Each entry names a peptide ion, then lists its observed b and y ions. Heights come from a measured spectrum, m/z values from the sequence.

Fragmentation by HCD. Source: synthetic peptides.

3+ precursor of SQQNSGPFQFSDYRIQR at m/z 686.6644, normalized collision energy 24
175.119	20	y1
216.098	599	b2
344.156	130	b3
368.217	80	y5^2
458.199	60	b4
469.246	40	y7^2
542.780	100	y8^2
545.231	60	b5
602.253	10	b6
606.810	70	y9^2
680.344	40	y10^2
728.870	250	y11^2
735.426	50	y5
757.381	579	y12^2
800.897	509	y13^2
857.918	799	y14^2
921.948	999	y15^2

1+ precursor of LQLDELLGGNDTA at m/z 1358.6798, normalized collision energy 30
242.150	829	b2
355.234	480	b3
470.261	280	b4
534.215	170	y6
599.304	999	b5
647.299	539	y7
712.388	959	b6
760.384	150	y8
825.472	290	b7

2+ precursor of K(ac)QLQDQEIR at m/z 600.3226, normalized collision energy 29
175.119	150	y1
288.203	180	y2
299.171	649	b2
412.255	360	b3
545.304	160	y4
660.331	230	y5
788.390	400	y6
901.474	999	y7
1029.532	130	y8

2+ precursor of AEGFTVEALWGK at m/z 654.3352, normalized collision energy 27
147.113	40	y1
201.087	809	b2
204.134	290	y2
258.108	470	b3
390.214	380	y3
405.177	120	b4
452.250	30	y8^2
503.298	140	y4
506.225	70	b5
525.785	20	y9^2
554.295	10	y10^2
574.335	230	y5
605.293	60	b6
618.817	20	y11^2
703.377	589	y6
734.336	20	b7
802.446	480	y7
805.373	20	b8
903.493	999	y8
918.457	20	b9
1050.562	160	y9
1104.536	20	b10
1107.583	849	y10
1236.626	20	y11

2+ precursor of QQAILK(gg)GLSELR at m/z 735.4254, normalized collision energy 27
175.119	100	y1
257.124	180	b2
288.203	150	y2
328.162	180	b3
417.246	110	y3
441.246	110	b4
458.764	40	y7^2
504.278	270	y4
515.306	180	y8^2
554.330	60	b5
571.848	100	y9^2
607.367	110	y10^2
617.362	90	y5
671.396	50	y11^2
674.383	999	y6
796.468	110	b6
916.521	699	y7
966.573	60	b8
1029.605	849	y8
1142.689	280	y9
1213.726	460	y10

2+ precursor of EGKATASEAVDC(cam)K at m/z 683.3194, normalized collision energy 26
147.113	100	y1
307.143	999	y2
315.166	180	b3
386.203	410	b4
422.170	330	y3
487.251	180	b5
521.239	110	y4
558.288	220	b6
590.287	460	y11^2
592.276	190	y5
618.798	340	y12^2
721.319	210	y6
808.351	500	y7
879.388	539	y8
944.468	110	b10
980.435	749	y9
1051.472	819	y10
1059.495	430	b11

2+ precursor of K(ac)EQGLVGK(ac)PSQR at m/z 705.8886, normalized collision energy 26
175.119	40	y1
300.155	280	b2
303.178	20	y2
390.210	20	y3
428.214	190	b3
485.235	80	b4
487.262	999	y4
556.315	110	y10^2
598.320	210	b5
657.368	110	y5
697.388	300	b6
714.389	949	y6
754.409	40	b7
813.458	559	y7
924.515	230	b8
926.542	110	y8
983.563	360	y9
1111.622	320	y10
1236.658	10	b11
1240.664	60	y11

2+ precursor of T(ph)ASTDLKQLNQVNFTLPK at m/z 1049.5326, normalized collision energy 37
147.113	140	y1
244.166	999	y2
357.250	120	y3
458.297	60	y4
605.366	80	y5
719.409	100	y6
818.477	40	y7
1060.579	120	y9
1173.663	110	y10
1301.721	120	y11
1429.816	80	y12

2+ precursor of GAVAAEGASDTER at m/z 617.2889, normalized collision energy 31
129.066	70	b2
175.119	120	y1
228.134	559	b3
299.171	230	b4
304.162	20	y2
370.208	110	b5
405.209	180	y3
499.251	40	b6
503.725	20	y10^2
520.236	80	y4
553.260	20	y11^2
607.268	230	y5
678.305	190	y6
735.327	999	y7
829.369	30	b10
864.369	699	y8
930.416	80	b11
935.406	879	y9
1006.444	529	y10

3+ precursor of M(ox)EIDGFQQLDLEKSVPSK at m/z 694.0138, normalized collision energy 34
147.113	270	y1
234.145	200	y2
277.085	370	b2
331.198	999	y3
390.169	260	b3
430.266	70	y4
444.263	50	y8^2
501.777	40	y9^2
505.196	30	b4
517.298	120	y5
558.319	30	y10^2
562.218	50	b5
622.348	30	y11^2
645.393	110	y6
686.378	50	y12^2
709.286	40	b6
759.912	20	y13^2
774.436	100	y7
788.422	60	y14^2
837.345	20	b7
845.936	80	y15^2
887.520	100	y8
902.478	30	y16^2
1002.547	190	y9
1115.631	120	y10
1243.689	60	y11

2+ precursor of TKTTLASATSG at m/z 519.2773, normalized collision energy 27
163.071	999	y2
230.150	300	b2
264.119	490	y3
308.687	20	b6^2
331.198	70	b3
335.156	40	y4
352.203	40	b7^2
387.721	80	b8^2
422.188	100	y5
432.245	90	b4
438.245	160	b9^2
481.761	50	b10^2
493.225	260	y6
545.329	220	b5
606.309	80	y7
616.366	250	b6
703.398	170	b7
707.357	30	y8
774.436	509	b8
808.405	80	y9
875.483	490	b9
936.500	20	y10